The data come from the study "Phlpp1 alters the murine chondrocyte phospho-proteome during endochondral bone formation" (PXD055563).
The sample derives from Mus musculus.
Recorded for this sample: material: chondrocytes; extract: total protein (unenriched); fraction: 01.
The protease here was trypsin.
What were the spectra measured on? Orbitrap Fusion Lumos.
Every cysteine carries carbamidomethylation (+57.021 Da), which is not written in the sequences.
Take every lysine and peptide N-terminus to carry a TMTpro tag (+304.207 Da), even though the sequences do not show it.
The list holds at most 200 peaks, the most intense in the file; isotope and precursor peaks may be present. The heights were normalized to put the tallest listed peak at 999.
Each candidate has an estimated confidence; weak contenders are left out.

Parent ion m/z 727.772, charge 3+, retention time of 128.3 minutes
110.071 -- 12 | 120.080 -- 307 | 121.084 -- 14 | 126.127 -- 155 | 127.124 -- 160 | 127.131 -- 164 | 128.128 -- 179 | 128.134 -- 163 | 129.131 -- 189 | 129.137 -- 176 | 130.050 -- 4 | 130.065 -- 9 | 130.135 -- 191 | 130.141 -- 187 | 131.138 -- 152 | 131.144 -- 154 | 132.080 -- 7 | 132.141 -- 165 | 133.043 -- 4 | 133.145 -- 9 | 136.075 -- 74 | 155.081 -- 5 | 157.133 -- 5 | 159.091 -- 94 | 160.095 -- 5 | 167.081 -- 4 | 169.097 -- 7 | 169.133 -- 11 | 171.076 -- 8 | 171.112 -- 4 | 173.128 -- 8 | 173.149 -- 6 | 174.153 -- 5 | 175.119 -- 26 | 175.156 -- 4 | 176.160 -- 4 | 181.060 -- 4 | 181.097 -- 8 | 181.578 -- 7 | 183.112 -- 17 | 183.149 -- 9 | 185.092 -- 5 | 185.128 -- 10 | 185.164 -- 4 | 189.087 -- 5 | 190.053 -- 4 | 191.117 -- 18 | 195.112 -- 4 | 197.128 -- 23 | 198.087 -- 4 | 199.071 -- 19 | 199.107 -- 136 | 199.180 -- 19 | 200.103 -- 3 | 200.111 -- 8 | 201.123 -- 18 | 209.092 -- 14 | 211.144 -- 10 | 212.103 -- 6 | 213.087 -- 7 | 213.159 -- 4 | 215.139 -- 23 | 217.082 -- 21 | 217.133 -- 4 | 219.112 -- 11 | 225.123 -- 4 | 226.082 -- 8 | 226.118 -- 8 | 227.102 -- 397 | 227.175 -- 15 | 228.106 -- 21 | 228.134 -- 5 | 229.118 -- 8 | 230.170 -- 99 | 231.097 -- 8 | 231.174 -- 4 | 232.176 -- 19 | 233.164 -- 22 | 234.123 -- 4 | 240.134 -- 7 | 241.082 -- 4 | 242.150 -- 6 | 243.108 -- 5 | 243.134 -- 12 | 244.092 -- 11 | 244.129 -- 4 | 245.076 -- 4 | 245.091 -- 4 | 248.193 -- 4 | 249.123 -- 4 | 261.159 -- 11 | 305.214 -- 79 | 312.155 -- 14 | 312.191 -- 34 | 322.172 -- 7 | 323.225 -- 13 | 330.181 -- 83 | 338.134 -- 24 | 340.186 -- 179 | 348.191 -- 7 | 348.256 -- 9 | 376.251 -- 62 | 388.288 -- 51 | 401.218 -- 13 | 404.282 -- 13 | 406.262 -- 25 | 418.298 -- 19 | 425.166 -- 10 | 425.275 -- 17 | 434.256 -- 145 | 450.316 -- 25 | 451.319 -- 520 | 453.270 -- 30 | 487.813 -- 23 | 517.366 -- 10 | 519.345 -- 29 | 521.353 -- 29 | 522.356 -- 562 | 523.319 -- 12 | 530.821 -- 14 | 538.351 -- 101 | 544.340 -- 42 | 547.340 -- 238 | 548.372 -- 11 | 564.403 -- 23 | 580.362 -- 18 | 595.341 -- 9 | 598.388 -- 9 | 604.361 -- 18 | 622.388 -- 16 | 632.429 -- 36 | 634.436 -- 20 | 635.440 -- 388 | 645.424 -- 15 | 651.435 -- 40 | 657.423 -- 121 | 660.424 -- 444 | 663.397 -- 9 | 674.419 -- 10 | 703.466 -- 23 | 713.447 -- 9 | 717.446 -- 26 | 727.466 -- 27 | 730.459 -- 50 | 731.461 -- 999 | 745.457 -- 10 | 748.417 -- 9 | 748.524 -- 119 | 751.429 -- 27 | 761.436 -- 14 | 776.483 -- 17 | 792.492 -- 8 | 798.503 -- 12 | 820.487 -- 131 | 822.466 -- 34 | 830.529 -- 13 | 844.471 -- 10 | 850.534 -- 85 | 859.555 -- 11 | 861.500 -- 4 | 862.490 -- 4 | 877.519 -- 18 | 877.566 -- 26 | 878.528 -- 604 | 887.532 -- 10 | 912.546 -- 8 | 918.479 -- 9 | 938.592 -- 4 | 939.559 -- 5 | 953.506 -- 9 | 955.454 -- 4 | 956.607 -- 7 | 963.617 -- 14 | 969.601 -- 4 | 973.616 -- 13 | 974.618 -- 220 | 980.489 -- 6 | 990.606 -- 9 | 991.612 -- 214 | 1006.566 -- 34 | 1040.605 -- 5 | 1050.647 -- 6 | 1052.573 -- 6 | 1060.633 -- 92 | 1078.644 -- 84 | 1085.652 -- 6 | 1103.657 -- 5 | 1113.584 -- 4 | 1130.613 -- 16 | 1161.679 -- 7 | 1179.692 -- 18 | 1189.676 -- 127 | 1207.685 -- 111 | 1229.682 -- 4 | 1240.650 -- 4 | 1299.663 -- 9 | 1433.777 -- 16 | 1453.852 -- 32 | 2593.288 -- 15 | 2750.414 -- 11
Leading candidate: ELLAFLSEPEILAK - firm
PTMs: only the fixed ones
Monoisotopic mass: 2180.2954 Da
Intensity explained: 81%
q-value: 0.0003
From protein: RAB7A-interacting MON1-CCZ1 complex subunit 1 (Rimoc1, Q8BR90)
Stretches of unproven order: none
Explained peaks: 120.080 (immonium F), 121.084 (immonium F M+1), 126.127 (tag reporter), 127.124 (tag reporter), 127.131 (tag reporter), 128.128 (tag reporter), 128.134 (tag reporter), 129.131 (tag reporter), 129.137 (tag reporter), 130.135 (tag reporter), 130.141 (tag reporter), 131.138 (tag reporter), 131.144 (tag reporter), 132.141 (tag reporter), 133.145 (tag reporter), 157.133 (internal LA-CO), 173.128 (internal LS-CO), 183.112 (internal LS-H2O), 185.128 (internal LA), 189.087 (internal SE-CO), 191.117 (internal AF-CO), 199.071 (internal SE-H2O), 199.107 (internal EP-CO), 199.180 (internal LL-CO), 200.111 (internal EP-CO M+1), 201.123 (internal LS), 209.092 (internal EP-H2O), 215.139 (internal EI-CO), 217.082 (internal SE), 219.112 (internal AF), 225.123 (internal EI-H2O), 227.102 (internal EP), 227.175 (internal LL), 228.106 (internal EP M+1), 233.164 (internal FL-CO), 243.134 (internal EI), 261.159 (internal FL), 305.214 (tag ion), 330.181 (internal FLS-H2O), 340.186 (internal PEI), 348.191 (internal FLS), 406.262 (a1), 434.256 (b1), 451.319 (y1), 453.270 (internal PEIL), 487.813 (y6²⁺), 519.345 (a2), 522.356 (y2), 547.340 (b2), 632.429 (a3), 635.440 (y3), 660.424 (b3), 703.466 (a4), 713.447 (b4-H2O), 731.461 (b4), 748.524 (y4), 850.534 (a5), 859.555 (y5-H2O), 877.566 (y5), 878.528 (b5), 956.607 (y6-H2O), 963.617 (a6), 974.618 (y6), 991.612 (b6), 1050.647 (a7), 1060.633 (b7-H2O), 1078.644 (b7), 1085.652 (y7-H2O), 1103.657 (y7), 1179.692 (a8), 1189.676 (b8-H2O), 1207.685 (b8), 1433.777 (b10)